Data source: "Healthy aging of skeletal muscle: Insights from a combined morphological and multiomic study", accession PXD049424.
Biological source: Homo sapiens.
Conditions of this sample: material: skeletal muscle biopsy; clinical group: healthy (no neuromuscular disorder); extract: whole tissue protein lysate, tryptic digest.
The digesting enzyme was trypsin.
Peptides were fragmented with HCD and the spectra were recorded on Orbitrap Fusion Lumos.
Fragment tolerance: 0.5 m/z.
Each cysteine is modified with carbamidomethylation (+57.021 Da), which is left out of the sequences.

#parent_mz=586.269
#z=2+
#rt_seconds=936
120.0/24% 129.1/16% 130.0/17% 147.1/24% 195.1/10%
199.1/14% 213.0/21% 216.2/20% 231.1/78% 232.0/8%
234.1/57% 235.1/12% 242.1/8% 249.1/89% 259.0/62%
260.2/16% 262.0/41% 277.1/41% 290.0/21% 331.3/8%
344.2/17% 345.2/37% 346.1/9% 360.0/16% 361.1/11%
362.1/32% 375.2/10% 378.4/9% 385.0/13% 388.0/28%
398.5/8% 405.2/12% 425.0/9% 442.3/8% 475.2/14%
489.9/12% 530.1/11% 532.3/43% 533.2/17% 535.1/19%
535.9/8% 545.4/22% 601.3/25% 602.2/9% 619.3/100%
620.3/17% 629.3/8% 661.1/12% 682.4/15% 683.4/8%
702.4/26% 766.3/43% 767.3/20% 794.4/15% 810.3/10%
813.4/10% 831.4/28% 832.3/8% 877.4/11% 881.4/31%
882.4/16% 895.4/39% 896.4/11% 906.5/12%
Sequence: EFEM(+15.99)SGLQSK (almost certain, 99%)
Formula: C49H78N12O19S; Calculated mass: 1170.5227 Da; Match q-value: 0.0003; Neutral mass: 1170.523 Da
Matched peaks:
Imm-F	120.0
y1-H2O+	129.1
y1-NH3+	130.0
y1+	147.1
y2+	234.1
a2+	249.1
b2-H2O+	259.0
b2+	277.1
y3-H2O+	344.2
y3+	362.1
y4+	475.2
y5+	532.3
y5+ 13C	533.2
b4-H2O+	535.1
b4-H2O+ 13C	535.9
y6-H2O+	601.3
y6-H2O+ 13C	602.2
y6+	619.3
y6+ 13C	620.3
y7+	766.3
y7+ 13C	767.3
b7+	810.3
y8-H2O+	877.4
y8+	895.4
y8+ 13C	896.4